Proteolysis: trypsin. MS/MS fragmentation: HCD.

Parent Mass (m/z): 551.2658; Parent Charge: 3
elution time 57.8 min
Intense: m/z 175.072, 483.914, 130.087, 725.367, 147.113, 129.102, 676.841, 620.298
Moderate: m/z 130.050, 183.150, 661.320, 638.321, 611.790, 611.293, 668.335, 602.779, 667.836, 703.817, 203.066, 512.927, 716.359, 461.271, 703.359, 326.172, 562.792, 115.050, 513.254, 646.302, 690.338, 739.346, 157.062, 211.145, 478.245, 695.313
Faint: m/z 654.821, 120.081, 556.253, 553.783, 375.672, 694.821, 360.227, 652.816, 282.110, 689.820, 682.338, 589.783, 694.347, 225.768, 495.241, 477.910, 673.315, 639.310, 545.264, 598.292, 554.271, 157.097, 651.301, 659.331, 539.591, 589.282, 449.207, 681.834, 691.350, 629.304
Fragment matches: none made
Potential peptides: no peptide assigned
Measured neutral mass: 1650.776 Da